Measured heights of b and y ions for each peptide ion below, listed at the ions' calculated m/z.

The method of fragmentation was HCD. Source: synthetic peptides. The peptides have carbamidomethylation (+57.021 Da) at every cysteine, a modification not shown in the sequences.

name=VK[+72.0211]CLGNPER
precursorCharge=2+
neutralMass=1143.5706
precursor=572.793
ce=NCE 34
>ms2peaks
175.119 / 29 <y1>
300.192 / 67 <b2>
304.162 / 2 <y2>
401.214 / 42 <y3>
515.257 / 14 <y4>
572.279 / 100 <y5>
685.363 / 92 <y6>

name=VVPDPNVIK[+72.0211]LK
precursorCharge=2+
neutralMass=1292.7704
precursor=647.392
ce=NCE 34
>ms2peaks
147.113 / 15 <y1>
199.144 / 15 <b2>
260.197 / 13 <y2>
442.284 / 65 <y7^2>
460.313 / 24 <y3>
499.798 / 3 <y8^2>
548.324 / 15 <y9^2>
573.397 / 24 <y4>
597.858 / 2 <y10^2>
672.465 / 13 <y5>
786.508 / 15 <y6>
883.561 / 100 <y7>
998.588 / 19 <y8>
1095.641 / 34 <y9>

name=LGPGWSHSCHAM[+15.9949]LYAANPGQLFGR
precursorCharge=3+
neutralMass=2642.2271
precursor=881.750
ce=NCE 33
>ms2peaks
175.119 / 18 <y1>
232.140 / 11 <y2>
379.209 / 10 <y3>
387.716 / 13 <y7^2>
492.293 / 9 <y4>
620.352 / 13 <y5>
669.279 / 15 <b12^2>
677.373 / 11 <y6>
735.357 / 11 <b7>
774.426 / 100 <y7>
888.469 / 47 <y8>
959.506 / 58 <y9>
1030.543 / 61 <y10>
1193.606 / 36 <y11>
1306.690 / 22 <y12>

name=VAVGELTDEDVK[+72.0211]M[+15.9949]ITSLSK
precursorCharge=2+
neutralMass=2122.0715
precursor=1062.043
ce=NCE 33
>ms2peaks
147.113 / 49 <y1>
171.113 / 100 <b2>
234.145 / 60 <y2>
270.181 / 22 <b3>
327.203 / 13 <b4>
347.229 / 65 <y3>
434.261 / 57 <y4>
456.245 / 31 <b5>
535.309 / 92 <y5>
648.393 / 47 <y6>
738.350 / 14 <b13^2>
795.428 / 44 <y7>
914.447 / 15 <b9>
995.544 / 62 <y8>
1029.474 / 21 <b10>
1094.613 / 29 <y9>
1209.640 / 35 <y10>
1338.682 / 24 <y11>
1453.709 / 40 <y12>
1554.757 / 46 <y13>
1667.841 / 17 <y14>
1853.905 / 14 <y16>

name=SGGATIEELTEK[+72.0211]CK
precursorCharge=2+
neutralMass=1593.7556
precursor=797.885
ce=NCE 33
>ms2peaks
145.061 / 12 <b2>
147.113 / 36 <y1>
202.082 / 100 <b3>
273.119 / 47 <b4>
374.167 / 53 <b5>
487.251 / 11 <b6>
1322.651 / 12 <y10>

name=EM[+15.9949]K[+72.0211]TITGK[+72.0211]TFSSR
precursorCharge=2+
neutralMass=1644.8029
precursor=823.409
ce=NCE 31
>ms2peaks
175.119 / 25 <y1>
262.151 / 9 <y2>
277.085 / 25 <b2>
349.183 / 16 <y3>
425.205 / 5 <b7^2>
477.201 / 12 <b3>
478.246 / 19 <y8^2>
496.251 / 21 <y4>
585.312 / 1 <y10^2>
597.299 / 40 <y5>
649.321 / 8 <b10^2>
691.333 / 1 <b5>
797.415 / 9 <y6>
854.437 / 78 <y7>
955.484 / 100 <y8>
1068.568 / 50 <y9>
1169.616 / 50 <y10>
1369.732 / 24 <y11>
1516.768 / 3 <y12>

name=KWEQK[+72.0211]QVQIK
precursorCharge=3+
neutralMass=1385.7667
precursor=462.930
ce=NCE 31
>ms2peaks
147.113 / 81 <y1>
158.094 / 4 <b2^2>
194.631 / 1 <y3^2>
222.616 / 1 <b3^2>
244.166 / 10 <y4^2>
260.197 / 51 <y2>
315.182 / 29 <b2>
386.703 / 19 <b5^2>
388.255 / 30 <y3>
408.253 / 7 <y6^2>
444.224 / 54 <b3>
450.732 / 2 <b6^2>
472.282 / 5 <y7^2>
487.324 / 100 <y4>
500.267 / 8 <b7^2>
536.803 / 1 <y8^2>
572.283 / 49 <b4>
615.382 / 71 <y5>
772.399 / 21 <b5>
815.499 / 9 <y6>
900.457 / 8 <b6>
943.557 / 1 <y7>
999.526 / 4 <b7>
1127.584 / 3 <b8>

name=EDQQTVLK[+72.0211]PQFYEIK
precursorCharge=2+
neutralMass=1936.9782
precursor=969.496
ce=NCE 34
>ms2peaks
147.113 / 20 <y1>
245.077 / 5 <b2>
260.197 / 9 <y2>
373.135 / 8 <b3>
389.239 / 5 <y3>
501.194 / 7 <b4>
552.303 / 10 <y4>
699.371 / 11 <y5>
814.394 / 5 <b7>
827.430 / 4 <y6>
924.483 / 100 <y7>
1124.599 / 18 <y8>
1237.683 / 24 <y9>
1336.751 / 9 <y10>
1437.799 / 5 <y11>

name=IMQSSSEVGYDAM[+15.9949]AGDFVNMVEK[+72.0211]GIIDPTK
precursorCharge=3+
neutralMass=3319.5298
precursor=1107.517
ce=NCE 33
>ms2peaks
147.113 / 39 <y1>
245.132 / 13 <b2>
248.160 / 21 <y2>
345.213 / 100 <y3>
460.240 / 63 <y4>
573.324 / 27 <y5>
743.430 / 45 <y7>
763.329 / 13 <b7>
919.419 / 15 <b9>
943.546 / 17 <y8>
1072.589 / 37 <y9>
1171.657 / 33 <y10>